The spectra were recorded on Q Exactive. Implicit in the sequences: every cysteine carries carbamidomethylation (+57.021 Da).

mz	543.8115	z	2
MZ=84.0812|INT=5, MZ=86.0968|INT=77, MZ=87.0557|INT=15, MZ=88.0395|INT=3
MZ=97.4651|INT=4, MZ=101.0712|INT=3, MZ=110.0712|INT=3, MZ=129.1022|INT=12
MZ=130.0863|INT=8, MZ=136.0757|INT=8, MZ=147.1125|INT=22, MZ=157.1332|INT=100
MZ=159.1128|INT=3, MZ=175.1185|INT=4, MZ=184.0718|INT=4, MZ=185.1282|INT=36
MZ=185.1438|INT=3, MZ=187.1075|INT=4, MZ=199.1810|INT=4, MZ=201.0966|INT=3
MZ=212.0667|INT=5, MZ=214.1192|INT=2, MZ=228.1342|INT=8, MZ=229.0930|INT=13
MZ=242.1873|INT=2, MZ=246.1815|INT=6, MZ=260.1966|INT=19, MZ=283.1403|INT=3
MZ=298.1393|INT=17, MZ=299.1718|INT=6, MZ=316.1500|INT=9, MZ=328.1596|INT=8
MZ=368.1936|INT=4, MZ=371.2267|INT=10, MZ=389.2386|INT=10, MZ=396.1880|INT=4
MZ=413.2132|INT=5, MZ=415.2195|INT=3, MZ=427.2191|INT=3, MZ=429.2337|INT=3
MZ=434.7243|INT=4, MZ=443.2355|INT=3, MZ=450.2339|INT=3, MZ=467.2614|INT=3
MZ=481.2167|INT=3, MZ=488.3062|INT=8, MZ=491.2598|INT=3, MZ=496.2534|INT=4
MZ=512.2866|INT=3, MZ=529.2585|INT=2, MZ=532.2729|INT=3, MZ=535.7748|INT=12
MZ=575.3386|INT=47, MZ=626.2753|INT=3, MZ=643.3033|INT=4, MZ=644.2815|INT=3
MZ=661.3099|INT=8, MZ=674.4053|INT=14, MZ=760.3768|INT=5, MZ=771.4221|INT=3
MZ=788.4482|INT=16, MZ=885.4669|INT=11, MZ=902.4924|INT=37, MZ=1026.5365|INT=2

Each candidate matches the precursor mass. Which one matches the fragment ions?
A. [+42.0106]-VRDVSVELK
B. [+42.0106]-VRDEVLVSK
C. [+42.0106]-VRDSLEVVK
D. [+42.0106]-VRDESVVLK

A, sequence [+42.0106]-VRDVSVELK.

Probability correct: 99%
What each peak is:
imm L/I: 86.10
y5: 575.34
y1: 147.11
y2: 260.20
internal-SVE-H2O: 298.14
y6: 674.41
y1-H2O: 129.10
y3-H2O: 371.23
y3: 389.24
internal-SVE: 316.15
y1-NH3: 130.09
y4: 488.31
imm K-NH3: 84.08
b3: 413.21
b3-NH3: 396.19
imm D: 88.04
internal-SVEL: 429.23
y7-H2O: 771.42
b4: 512.29
internal-VSVE: 415.22
y2-H2O: 242.19